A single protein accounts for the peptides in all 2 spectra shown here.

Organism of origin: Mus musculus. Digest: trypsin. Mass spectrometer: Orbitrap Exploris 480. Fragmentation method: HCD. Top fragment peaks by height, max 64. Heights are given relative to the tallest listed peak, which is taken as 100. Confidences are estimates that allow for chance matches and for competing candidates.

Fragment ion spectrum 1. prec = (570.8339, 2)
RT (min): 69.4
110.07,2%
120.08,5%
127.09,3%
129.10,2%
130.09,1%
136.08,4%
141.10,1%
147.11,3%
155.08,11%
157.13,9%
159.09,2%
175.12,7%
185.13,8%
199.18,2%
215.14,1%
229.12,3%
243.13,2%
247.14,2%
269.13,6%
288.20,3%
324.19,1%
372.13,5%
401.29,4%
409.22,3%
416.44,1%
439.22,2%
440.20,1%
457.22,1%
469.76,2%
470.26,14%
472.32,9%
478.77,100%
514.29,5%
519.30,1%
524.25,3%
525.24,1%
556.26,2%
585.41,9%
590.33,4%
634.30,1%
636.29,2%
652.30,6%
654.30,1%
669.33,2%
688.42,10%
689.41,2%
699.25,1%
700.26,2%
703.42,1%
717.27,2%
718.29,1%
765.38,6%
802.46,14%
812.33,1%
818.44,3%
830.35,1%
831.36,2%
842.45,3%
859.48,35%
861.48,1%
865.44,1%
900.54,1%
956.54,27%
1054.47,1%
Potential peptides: {"LAPGNCLAILR": 0.99}
Fragment assignments:
- 175.12: y_1
- 288.20: y_2
- 401.29: y_3
- 472.32: y_4
- 585.41: y_5
- 688.42: y_6
- 802.46: y_7
- 859.48: y_8
- 956.54: y_9
- 478.77: y_9(2+)
- 514.29: y_10(2+)
- 185.13: b_2
- 556.26: b_6
- 669.33: b_7
- 842.45: y_8-NH3
- 470.26: y_9-NH3(2+)
- 157.13: a_2
- 127.09: int PG-CO
- 155.08: int PG
- 269.13: int PGN
- 372.13: int PGNC

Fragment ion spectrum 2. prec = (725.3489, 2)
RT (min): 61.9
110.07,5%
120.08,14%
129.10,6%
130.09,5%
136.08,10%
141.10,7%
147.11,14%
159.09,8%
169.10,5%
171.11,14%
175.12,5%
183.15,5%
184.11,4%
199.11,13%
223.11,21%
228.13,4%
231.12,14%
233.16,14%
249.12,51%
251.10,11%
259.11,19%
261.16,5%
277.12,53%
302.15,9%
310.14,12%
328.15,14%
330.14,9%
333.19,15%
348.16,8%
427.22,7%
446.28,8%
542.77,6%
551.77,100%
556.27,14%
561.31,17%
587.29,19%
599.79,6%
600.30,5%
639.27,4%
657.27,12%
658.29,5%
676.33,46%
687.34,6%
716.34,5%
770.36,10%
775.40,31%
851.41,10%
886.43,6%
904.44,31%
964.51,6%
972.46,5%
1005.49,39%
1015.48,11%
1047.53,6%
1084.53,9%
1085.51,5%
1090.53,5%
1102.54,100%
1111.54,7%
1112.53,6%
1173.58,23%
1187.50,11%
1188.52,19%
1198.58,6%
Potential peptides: {"EFAPTEVN(deam)DIWK": 0.99}
Fragment assignments:
- 147.11: y_1
- 333.19: y_2
- 446.28: y_3
- 561.31: y_4
- 676.33: y_5
- 775.40: y_6
- 904.44: y_7
- 1005.49: y_8
- 1102.54: y_9
- 551.77: y_9(2+)
- 1173.58: y_10
- 587.29: y_10(2+)
- 277.12: b_2
- 348.16: b_3
- 129.10: y_1-H2O
- 130.09: y_1-NH3
- 886.43: y_7-H2O
- 1084.53: y_9-H2O
- 542.77: y_9-H2O(2+)
- 259.11: b_2-H2O
- 330.14: b_3-H2O
- 249.12: a_2
- 141.10: int AP-CO
- 169.10: int AP
- 171.11: int PT-CO
- 199.11: int PT
- 310.14: int PTE-H2O
- 328.15: int PTE
- 427.22: int PTEV
- 120.08: F immonium
- 159.09: W immonium

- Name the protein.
  Kelch-like protein 41 (Klhl41, A2AUC9).

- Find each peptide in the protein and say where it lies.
  LAPGNCLAILR (130-140), EFAPTEVNDIWK (559-570).

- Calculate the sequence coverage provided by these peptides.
  23 of the 606 residues, or 4%.